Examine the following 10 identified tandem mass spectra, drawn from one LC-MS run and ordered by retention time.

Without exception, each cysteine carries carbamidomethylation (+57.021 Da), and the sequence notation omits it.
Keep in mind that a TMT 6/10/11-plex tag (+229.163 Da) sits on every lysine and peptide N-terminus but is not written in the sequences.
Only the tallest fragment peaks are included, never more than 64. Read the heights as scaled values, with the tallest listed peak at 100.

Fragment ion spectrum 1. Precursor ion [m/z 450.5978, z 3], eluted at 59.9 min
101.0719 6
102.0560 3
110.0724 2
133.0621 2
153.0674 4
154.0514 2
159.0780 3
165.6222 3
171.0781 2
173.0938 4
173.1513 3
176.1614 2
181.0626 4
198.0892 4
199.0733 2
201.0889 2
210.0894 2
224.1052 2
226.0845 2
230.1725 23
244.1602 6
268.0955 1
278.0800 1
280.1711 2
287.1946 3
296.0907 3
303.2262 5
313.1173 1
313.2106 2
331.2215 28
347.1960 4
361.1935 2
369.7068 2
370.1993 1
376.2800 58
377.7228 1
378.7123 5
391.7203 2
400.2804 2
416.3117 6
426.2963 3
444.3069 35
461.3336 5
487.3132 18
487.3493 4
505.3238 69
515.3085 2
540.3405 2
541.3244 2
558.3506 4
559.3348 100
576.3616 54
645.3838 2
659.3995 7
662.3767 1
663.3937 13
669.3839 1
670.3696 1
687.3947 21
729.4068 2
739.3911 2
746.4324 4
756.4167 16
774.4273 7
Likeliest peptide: TLDQSAEK (99%)
Mods: only the fixed ones | Chemical formula: C52[13C]8H102N12[15N]2O20 | Explained intensity: 86% | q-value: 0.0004 | Neutral mass: 1348.772 Da
Explained peaks: 101.0719: immonium Q, 102.0560: immonium E, 159.0780: int SA, 173.0938: int AE-CO, 201.0889: int AE, 230.1725: whole tag, 244.1602: y2-H2O++, 280.1711: y3-NH3++, 303.2262: a1, 331.2215: b1, 376.2800: y1, 416.3117: a2, 426.2963: b2-H2O, 444.3069: b2, 487.3132: y2-H2O, 505.3238: y2, 541.3244: b3-H2O, 558.3506: y3-H2O, 559.3348: b3, 576.3616: y3, 645.3838: y4-H2O, 659.3995: a4, 663.3937: y4, 669.3839: b4-H2O, 670.3696: b4-NH3, 687.3947: b4, 746.4324: a5, 756.4167: b5-H2O, 774.4273: b5

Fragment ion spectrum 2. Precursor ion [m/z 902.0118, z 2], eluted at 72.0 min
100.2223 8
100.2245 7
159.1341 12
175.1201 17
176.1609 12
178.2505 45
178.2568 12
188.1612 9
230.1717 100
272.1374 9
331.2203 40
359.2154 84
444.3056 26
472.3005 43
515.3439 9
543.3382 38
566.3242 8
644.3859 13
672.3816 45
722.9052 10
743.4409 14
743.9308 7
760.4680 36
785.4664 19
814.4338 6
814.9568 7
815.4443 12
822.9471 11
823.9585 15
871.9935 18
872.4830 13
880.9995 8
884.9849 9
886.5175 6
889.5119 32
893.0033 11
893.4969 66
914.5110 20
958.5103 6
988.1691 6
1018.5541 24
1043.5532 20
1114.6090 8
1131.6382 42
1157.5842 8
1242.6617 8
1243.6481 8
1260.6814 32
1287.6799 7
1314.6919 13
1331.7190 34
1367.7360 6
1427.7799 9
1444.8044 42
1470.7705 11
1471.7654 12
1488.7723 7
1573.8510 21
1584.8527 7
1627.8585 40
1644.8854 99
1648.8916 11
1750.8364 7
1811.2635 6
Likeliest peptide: ELAELEENKNR (99%)
Mods: only the fixed ones | Chemical formula: C71[13C]8H133N19[15N]2O26 | Explained intensity: 67% | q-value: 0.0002 | Neutral mass: 1802.009 Da
Explained peaks: 175.1201: y1, 230.1717: whole tag, 272.1374: y2-NH3, 331.2203: a1, 359.2154: b1, 444.3056: a2, 472.3005: b2, 515.3439: a3, 543.3382: b3, 566.3242: y7++, 644.3859: a4, 672.3816: b4, 722.9052: y10++, 743.4409: y4-NH3, 760.4680: y4, 785.4664: b5, 814.9568: b10++, 872.4830: y5-NH3, 886.5175: a6, 889.5119: y5, 893.0033: p-H2O++, 893.4969: p-NH3++, 914.5110: b6, 1018.5541: y6, 1043.5532: b7, 1114.6090: y7-NH3, 1131.6382: y7, 1242.6617: y8-H2O, 1243.6481: y8-NH3, 1260.6814: y8, 1314.6919: y9-NH3, 1331.7190: y9, 1427.7799: y10-NH3, 1444.8044: y10

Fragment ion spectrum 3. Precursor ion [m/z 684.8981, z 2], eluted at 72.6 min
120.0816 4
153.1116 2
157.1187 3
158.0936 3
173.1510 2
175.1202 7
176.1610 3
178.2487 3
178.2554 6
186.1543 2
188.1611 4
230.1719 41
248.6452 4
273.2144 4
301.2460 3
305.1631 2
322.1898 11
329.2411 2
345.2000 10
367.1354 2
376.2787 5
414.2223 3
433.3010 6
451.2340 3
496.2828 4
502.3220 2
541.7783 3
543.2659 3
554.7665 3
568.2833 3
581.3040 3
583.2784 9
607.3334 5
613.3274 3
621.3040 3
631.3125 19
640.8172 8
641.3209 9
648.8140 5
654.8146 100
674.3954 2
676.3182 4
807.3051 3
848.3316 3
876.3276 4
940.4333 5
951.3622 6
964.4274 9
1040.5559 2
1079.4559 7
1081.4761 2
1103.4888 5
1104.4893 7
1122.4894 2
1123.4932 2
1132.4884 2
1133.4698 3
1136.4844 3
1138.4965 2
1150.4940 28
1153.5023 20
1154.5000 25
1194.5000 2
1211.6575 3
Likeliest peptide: VYDVETGK (90%)
Mods: only the fixed ones | Chemical formula: C56[13C]8H103N11[15N]2O19 | Explained intensity: 14% | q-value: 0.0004 | Neutral mass: 1367.782 Da
Explained peaks: 230.1719: whole tag, 301.2460: a1, 329.2411: b1, 376.2787: y1, 433.3010: y2, 607.3334: b3, 1040.5559: y7

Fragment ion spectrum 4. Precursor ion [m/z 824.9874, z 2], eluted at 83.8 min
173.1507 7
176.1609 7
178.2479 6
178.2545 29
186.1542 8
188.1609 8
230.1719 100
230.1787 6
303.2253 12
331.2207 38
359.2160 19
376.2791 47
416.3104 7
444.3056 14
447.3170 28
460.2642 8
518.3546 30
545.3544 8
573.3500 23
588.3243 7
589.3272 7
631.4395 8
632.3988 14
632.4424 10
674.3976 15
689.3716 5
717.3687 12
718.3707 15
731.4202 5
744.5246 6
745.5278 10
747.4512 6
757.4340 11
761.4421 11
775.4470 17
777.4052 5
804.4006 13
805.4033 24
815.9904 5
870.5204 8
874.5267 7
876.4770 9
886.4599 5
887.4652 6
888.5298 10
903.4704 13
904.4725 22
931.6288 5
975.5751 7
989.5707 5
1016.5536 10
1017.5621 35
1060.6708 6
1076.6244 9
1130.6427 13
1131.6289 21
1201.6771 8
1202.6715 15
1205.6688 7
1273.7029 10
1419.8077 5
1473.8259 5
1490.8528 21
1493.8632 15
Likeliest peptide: TIETTIENAAK (99%)
Mods: only the fixed ones | Chemical formula: C66[13C]8H127N15[15N]2O24 | Explained intensity: 52% | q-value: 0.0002 | Neutral mass: 1647.960 Da
Explained peaks: 230.1719: whole tag, 303.2253: a1, 331.2207: b1, 376.2791: y1, 416.3104: a2, 444.3056: b2, 447.3170: y2, 518.3546: y3, 545.3544: a3, 573.3500: b3, 632.3988: y4, 674.3976: b4, 747.4512: a5, 757.4340: b5-H2O, 761.4421: y5, 775.4470: b5, 870.5204: b6-H2O, 874.5267: y6, 888.5298: b6, 975.5751: y7, 1076.6244: y8, 1131.6289: b8, 1205.6688: y9, 1273.7029: b10

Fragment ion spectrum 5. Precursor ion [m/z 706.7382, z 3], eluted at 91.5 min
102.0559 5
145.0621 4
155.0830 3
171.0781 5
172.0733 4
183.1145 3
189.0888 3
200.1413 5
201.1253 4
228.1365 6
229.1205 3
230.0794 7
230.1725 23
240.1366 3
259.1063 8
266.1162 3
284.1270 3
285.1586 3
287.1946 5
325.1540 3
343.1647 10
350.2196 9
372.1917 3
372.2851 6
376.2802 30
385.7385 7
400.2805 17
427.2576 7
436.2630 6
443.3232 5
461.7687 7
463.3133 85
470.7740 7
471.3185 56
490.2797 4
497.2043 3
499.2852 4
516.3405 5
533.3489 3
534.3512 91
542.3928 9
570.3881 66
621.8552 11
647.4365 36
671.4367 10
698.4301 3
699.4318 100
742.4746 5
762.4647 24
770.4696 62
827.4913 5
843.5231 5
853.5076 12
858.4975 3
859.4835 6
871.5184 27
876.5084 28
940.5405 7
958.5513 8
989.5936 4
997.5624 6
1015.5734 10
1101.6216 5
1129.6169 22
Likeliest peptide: GLAVEATSGNLNDLASK (99%)
Mods: only the fixed ones | Chemical formula: C85[13C]8H158N22[15N]2O31 | Explained intensity: 90% | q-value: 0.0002 | Neutral mass: 2117.193 Da
Explained peaks: 102.0559: immonium E, 145.0621: int SG, 171.0781: int TS-H2O, 172.0733: int GN, 189.0888: int TS, 200.1413: int NL-CO, 201.1253: int VE-CO, 228.1365: int NL, 229.1205: int VE, 230.0794: int ND, 230.1725: whole tag, 259.1063: int SGN, 285.1586: int GNL, 287.1946: b1, 343.1647: int LND, 372.1917: int SGNL, 372.2851: a2, 376.2802: y1, 400.2805: b2, 443.3232: a3, 463.3133: y2, 471.3185: b3, 516.3405: y3-H2O, 534.3512: y3, 542.3928: a4, 570.3881: b4, 647.4365: y4, 671.4367: a5, 699.4318: b5, 742.4746: a6, 762.4647: y5, 770.4696: b6, 843.5231: a7, 853.5076: b7-H2O, 858.4975: y6-H2O, 859.4835: y6-NH3, 871.5184: b7, 876.5084: y6, 940.5405: b8-H2O, 958.5513: b8, 989.5936: y7, 997.5624: b9-H2O, 1015.5734: b9, 1101.6216: a10, 1129.6169: b10

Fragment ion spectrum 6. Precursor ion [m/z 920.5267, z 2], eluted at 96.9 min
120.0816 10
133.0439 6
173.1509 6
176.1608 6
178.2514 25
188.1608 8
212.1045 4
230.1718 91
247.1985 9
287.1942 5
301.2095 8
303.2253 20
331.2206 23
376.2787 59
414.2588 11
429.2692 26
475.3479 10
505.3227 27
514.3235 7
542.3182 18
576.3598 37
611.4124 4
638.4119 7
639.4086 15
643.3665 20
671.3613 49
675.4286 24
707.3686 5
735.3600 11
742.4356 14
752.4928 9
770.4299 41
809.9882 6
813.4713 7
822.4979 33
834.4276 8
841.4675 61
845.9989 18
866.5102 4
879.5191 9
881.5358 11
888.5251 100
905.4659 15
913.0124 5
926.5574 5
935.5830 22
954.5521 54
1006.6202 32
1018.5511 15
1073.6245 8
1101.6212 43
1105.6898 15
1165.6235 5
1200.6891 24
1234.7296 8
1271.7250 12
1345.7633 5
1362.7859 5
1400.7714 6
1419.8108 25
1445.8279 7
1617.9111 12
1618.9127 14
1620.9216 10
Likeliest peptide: TM[+15.9949]QEVALFVAEK (99%)
Mods: oxidation on M2 | Chemical formula: C77[13C]8H140N16[15N]2O24S | Explained intensity: 74% | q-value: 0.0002 | Neutral mass: 1839.039 Da
Explained peaks: 120.0816: immonium F, 230.1718: whole tag, 303.2253: a1, 331.2206: b1, 376.2787: y1, 414.2588: b2-CH4SO, 505.3227: y2, 542.3182: b3-CH4SO, 576.3598: y3, 671.3613: b4-CH4SO, 675.4286: y4, 707.3686: a4, 735.3600: b4, 770.4299: b5-CH4SO, 822.4979: y5, 834.4276: b5, 841.4675: b6-CH4SO, 888.5251: p-CH4SO++, 905.4659: b6, 935.5830: y6, 954.5521: b7-CH4SO, 1006.6202: y7, 1018.5511: b7, 1101.6212: b8-CH4SO, 1105.6898: y8, 1165.6235: b8, 1200.6891: b9-CH4SO, 1234.7296: y9, 1271.7250: b10-CH4SO, 1345.7633: y10-NH3, 1362.7859: y10, 1400.7714: b11-CH4SO, 1445.8279: y11-CH4SO

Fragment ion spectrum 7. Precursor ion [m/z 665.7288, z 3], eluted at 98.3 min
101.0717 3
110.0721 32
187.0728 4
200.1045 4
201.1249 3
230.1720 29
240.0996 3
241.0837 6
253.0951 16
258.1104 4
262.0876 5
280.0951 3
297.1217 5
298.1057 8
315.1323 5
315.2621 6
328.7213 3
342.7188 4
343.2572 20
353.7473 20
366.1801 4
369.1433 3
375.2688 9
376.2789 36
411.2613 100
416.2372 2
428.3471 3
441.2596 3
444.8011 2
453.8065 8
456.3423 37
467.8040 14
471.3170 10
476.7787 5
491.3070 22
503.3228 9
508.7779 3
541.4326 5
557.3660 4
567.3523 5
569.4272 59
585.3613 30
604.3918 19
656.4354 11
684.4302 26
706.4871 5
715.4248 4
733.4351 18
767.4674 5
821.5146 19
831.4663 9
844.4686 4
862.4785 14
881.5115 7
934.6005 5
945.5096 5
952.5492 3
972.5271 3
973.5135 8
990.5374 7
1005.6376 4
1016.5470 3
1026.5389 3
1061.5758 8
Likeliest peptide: LLIHDLAQEELDK (99%)
Mods: only the fixed ones | Chemical formula: C84[13C]8H153N19[15N]2O27 | Explained intensity: 74% | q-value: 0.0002 | Neutral mass: 1994.165 Da
Explained peaks: 101.0717: immonium Q, 110.0721: immonium H, 200.1045: int AQ, 230.1720: whole tag, 240.0996: int QE-H2O, 253.0951: int HD, 258.1104: int QE, 315.2621: a1, 343.2572: b1, 353.7473: b4++, 366.1801: int IHD, 376.2789: y1, 411.2613: b5++, 428.3471: a2, 456.3423: b2, 467.8040: b6++, 491.3070: y2, 503.3228: b7++, 541.4326: a3, 567.3523: b8++, 569.4272: b3, 604.3918: y3, 706.4871: b4, 715.4248: y4-H2O, 733.4351: y4, 821.5146: b5, 844.4686: y5-H2O, 862.4785: y5, 934.6005: b6, 972.5271: y6-H2O, 973.5135: y6-NH3, 990.5374: y6, 1005.6376: b7, 1061.5758: y7

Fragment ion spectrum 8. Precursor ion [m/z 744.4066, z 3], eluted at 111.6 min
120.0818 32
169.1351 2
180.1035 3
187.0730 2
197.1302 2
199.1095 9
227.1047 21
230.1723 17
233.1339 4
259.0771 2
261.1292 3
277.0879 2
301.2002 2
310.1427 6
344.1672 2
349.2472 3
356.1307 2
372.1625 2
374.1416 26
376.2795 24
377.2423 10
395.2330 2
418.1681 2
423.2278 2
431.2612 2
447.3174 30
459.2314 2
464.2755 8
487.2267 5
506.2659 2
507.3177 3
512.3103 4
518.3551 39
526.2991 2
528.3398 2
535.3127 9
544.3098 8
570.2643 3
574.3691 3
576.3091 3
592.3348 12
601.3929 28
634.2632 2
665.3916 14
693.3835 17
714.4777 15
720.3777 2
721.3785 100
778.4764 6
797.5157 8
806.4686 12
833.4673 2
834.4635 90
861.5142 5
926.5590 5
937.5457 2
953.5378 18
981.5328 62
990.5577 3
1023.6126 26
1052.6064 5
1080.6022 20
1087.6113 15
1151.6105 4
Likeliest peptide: FSAGELFVPEM[+15.9949]LM[+15.9949]AAK (99%)
Mods: oxidation on M11 and oxidation on M13 | Chemical formula: C96[13C]8H165N19[15N]2O28S2 | Explained intensity: 89% | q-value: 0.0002 | Neutral mass: 2230.198 Da
Explained peaks: 120.0818: immonium F, 169.1351: int VP-CO, 187.0730: int GE, 197.1302: int VP, 199.1095: int PE-CO, 227.1047: int PE, 230.1723: whole tag, 233.1339: int M[+15.9949]L-CO, 259.0771: int EM[+15.9949]-H2O, 261.1292: int M[+15.9949]L, 277.0879: int EM[+15.9949], 349.2472: a1, 356.1307: int PEM[+15.9949]-H2O, 374.1416: int PEM[+15.9949], 376.2795: y1, 377.2423: b1, 447.3174: y2, 464.2755: b2, 487.2267: int PEM[+15.9949]L, 507.3177: a3, 518.3551: y3, 535.3127: b3, 544.3098: y8-CH4SO++, 576.3091: y8++, 592.3348: b4, 601.3929: y4-CH4SO, 634.2632: int PEM[+15.9949]LM[+15.9949], 665.3916: y4, 693.3835: a5, 714.4777: y5-CH4SO, 721.3785: b5, 778.4764: y5, 806.4686: a6, 834.4635: b6, 861.5142: y6-CH4SO, 953.5378: a7, 981.5328: b7, 990.5577: y7-CH4SO, 1052.6064: a8, 1080.6022: b8, 1087.6113: y8-CH4SO, 1151.6105: y8

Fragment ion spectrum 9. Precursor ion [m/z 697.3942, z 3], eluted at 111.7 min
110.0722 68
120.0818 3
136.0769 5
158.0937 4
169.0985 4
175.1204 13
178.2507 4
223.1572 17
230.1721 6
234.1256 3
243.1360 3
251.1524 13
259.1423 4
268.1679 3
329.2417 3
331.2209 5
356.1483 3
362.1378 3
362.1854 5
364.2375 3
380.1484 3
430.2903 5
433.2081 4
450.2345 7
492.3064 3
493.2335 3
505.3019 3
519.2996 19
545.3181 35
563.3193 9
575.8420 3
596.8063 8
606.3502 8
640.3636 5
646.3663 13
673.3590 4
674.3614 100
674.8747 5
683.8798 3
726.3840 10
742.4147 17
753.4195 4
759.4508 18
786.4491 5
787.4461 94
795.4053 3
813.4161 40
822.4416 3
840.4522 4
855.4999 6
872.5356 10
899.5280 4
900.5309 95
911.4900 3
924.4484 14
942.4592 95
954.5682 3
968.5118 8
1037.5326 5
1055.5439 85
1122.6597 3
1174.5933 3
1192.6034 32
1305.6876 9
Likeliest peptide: VYNFSAGPAVLPEEVLR (90%)
Mods: only the fixed ones | Chemical formula: C94[13C]4H153N22[15N]O27 | Explained intensity: 10% | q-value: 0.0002 | Neutral mass: 2089.161 Da
Explained peaks: 120.0818: immonium F, 136.0769: immonium Y, 158.0937: y1-NH3, 175.1204: y1, 230.1721: whole tag, 329.2417: b1, 492.3064: b2, 606.3502: b3, 742.4147: y6, 753.4195: b4, 822.4416: b5-H2O, 840.4522: b5, 855.4999: y7, 911.4900: b6, 954.5682: y8, 968.5118: b7, 1122.6597: y10

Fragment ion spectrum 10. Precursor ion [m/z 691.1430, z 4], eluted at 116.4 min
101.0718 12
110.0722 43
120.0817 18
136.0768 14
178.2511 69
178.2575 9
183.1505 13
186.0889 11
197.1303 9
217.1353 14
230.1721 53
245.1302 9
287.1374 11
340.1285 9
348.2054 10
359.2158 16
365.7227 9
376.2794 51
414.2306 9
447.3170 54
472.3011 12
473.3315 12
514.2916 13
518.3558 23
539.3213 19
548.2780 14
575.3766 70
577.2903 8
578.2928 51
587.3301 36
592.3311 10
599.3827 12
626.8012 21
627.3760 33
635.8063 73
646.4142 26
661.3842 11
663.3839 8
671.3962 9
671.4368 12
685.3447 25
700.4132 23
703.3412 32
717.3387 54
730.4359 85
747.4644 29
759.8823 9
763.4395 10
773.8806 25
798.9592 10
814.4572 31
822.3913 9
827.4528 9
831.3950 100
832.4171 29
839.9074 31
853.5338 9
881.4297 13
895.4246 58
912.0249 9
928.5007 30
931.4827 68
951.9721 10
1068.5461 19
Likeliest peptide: EIDINNLTQGLPFPLHPGAEK (98%)
Mods: only the fixed ones | Chemical formula: C120[13C]8H203N29[15N]2O36 | Explained intensity: 29% | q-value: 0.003 | Neutral mass: 2760.543 Da
Explained peaks: 101.0718: immonium Q, 110.0722: immonium H, 120.0817: immonium F, 230.1721: whole tag, 287.1374: int TQG, 348.2054: int PLH, 359.2158: b1, 365.7227: y5++, 376.2794: y1, 472.3011: b2, 539.3213: y8++, 587.3301: b3, 592.3311: int PFPLH, 661.3842: y10++, 700.4132: b4, 730.4359: y5, 814.4572: b5, 928.5007: b6

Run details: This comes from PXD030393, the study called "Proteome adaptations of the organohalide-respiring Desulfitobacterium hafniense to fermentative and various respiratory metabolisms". Taxon: Desulfitobacterium hafniense DCB-2. Sample conditions: strain: DCB-2; material: cells; extract: OFF-Gel peptide fraction; fraction: 02. enzyme=trypsin. Recorded with HCD fragmentation (instrument: Orbitrap Fusion Lumos).